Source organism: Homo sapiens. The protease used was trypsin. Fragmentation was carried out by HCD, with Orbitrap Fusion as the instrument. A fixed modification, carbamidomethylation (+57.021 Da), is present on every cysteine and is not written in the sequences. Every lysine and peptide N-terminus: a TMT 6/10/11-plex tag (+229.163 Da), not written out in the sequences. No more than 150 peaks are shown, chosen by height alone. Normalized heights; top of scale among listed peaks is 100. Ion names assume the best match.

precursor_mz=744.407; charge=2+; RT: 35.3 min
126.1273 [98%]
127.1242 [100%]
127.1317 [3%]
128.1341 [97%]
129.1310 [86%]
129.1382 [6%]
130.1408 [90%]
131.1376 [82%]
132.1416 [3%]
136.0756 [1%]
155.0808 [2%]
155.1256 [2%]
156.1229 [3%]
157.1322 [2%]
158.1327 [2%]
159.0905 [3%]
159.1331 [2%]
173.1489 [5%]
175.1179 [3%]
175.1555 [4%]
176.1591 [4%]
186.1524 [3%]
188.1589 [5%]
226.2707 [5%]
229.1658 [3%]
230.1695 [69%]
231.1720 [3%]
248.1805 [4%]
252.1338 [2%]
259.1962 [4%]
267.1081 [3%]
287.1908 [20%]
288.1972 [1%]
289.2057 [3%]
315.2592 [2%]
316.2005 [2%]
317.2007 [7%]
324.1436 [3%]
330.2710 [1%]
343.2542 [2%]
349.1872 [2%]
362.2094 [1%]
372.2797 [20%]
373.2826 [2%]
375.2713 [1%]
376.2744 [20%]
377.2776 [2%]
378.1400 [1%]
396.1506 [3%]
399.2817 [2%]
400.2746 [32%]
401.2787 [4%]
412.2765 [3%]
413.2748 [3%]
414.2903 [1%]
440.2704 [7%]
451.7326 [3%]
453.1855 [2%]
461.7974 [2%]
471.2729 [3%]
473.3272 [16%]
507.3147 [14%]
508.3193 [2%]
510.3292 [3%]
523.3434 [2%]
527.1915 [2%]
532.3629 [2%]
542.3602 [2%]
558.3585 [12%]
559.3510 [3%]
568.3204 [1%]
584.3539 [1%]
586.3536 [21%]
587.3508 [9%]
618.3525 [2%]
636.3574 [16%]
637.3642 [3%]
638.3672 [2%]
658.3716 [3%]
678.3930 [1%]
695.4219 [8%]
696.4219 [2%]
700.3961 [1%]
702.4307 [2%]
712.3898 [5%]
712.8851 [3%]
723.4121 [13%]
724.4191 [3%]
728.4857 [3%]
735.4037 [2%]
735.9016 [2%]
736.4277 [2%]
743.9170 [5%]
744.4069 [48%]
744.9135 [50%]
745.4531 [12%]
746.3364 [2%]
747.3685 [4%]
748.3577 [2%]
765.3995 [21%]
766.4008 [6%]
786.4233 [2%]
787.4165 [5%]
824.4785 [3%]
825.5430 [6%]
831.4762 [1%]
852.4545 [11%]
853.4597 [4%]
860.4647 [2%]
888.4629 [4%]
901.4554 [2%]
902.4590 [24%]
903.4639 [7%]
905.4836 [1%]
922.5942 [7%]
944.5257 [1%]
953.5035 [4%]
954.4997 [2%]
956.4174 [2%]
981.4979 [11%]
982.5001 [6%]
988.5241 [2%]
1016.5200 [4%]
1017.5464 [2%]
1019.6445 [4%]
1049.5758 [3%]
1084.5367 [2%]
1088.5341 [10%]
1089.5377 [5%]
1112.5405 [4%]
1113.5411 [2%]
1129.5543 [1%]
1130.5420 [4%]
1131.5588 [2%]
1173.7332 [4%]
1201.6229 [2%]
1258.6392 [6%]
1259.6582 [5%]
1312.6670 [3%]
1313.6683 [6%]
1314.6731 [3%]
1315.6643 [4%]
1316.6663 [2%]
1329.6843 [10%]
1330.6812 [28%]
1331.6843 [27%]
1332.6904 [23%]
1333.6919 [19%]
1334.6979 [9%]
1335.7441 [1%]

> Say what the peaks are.
| m/z | ion |
|---|---|
| 376.27 | y1 +K |
| 507.31 | y2 +M |
| 636.36 | y3 +E |
| 765.40 | y4 +E |
| 902.46 | y5 +H |
| 451.73 | y5^2+ |
| 1088.53 | y6 +W |
| 1201.62 | y7 +L |
| 287.19 | b1 +G |
| 400.27 | b2 +L |
| 586.35 | b3 +W |
| 723.41 | b4 +H |
| 362.21 | b4^2+ |
| 852.45 | b5 +E |
| 981.50 | b6 +E |
| 1112.54 | b7 +M |
| 618.35 | y3-18 |
| 259.20 | a1 |
| 372.28 | a2 |
| 558.36 | a3 |
| 695.42 | a4 |
| 953.50 | a6 |
| 1084.54 | a7 |
| 735.40 | parent-18^2+ |
| 744.41 | parent^2+ |
| 267.11 | internal HE |
| 324.14 | internal WH |
| 378.14 | internal HEE-18 |
| 396.15 | internal HEE |
| 453.19 | internal WHE |
| 527.19 | internal HEEM |
| 159.09 | imm(W) |
| 230.17 | cleaved tag |
| 126.13 | reporter ion |
| 127.12 | reporter ion |
| 127.13 | reporter ion |
| 128.13 | reporter ion |
| 129.13 | reporter ion |
| 129.14 | reporter ion |
| 130.14 | reporter ion |
| 131.14 | reporter ion |
| 132.14 | reporter ion M+1 |
| 231.17 | cleaved tag M+1 |
| 288.20 | b1 M+1 |
| 373.28 | a2 M+1 |
| 377.28 | y1 M+1 |
| 401.28 | b2 M+1 |
| 508.32 | y2 M+1 |
| 637.36 | y3 M+1 |
| 638.37 | y3 M+2 |
| 696.42 | a4 M+1 |
| 724.42 | b4 M+1 |
| 735.90 | parent-18^2+ M+1 |
| 744.91 | parent^2+ M+1 |
| 766.40 | y4 M+1 |
| 853.46 | b5 M+1 |
| 903.46 | y5 M+1 |
| 954.50 | a6 M+1 |
| 982.50 | b6 M+1 |
| 1089.54 | y6 M+1 |
| 1113.54 | b7 M+1 |

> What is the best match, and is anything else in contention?
1. GLWHEEMK	99%

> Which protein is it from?
Ribonucleoside-diphosphate reductase large subunit (RRM1, P23921), residues 649 to 656.